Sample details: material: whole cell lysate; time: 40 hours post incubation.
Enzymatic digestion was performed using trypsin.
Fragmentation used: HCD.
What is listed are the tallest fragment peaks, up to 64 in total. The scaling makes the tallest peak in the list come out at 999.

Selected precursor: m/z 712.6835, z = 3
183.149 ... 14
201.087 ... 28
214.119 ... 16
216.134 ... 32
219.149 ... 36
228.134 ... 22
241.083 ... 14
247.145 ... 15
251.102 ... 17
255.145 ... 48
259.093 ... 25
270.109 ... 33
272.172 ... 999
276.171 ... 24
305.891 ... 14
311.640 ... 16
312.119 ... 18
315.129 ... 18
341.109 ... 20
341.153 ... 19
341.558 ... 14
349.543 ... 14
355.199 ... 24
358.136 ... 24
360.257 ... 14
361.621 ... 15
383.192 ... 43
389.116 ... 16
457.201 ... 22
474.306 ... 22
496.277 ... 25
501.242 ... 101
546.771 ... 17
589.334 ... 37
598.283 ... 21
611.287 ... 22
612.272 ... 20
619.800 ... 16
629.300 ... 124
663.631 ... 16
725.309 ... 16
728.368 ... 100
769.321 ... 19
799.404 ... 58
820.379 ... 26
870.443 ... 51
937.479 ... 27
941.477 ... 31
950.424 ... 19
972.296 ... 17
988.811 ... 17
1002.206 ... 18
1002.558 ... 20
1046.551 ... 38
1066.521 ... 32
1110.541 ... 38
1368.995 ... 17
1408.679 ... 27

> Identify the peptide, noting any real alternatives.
{"VFKVDYGQEEAAAVQGGDPR": 0.99}

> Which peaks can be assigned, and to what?
m/z 272.172: y2
m/z 501.242: y5
m/z 629.300: y6
m/z 728.368: y7
m/z 799.404: y8
m/z 870.443: y9
m/z 941.477: y10
m/z 247.145: b2
m/z 474.306: b4
m/z 589.334: b5
m/z 937.479: b8
m/z 1066.521: b9
m/z 598.283: b10(2+)
m/z 1408.679: b13
m/z 255.145: y2-NH3
m/z 611.287: y6-H2O
m/z 612.272: y6-NH3
m/z 219.149: a2
m/z 201.087: internal EA
m/z 214.119: internal AAA
m/z 228.134: internal VQ
m/z 241.083: internal EE-H2O
m/z 259.093: internal EE
m/z 270.109: internal GDP
m/z 276.171: internal FK
m/z 315.129: internal GQE
m/z 358.136: internal QGGD

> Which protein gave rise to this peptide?
Glutamate synthase, small subunit (gltD-2, Q8KFC5), residues 342 to 361.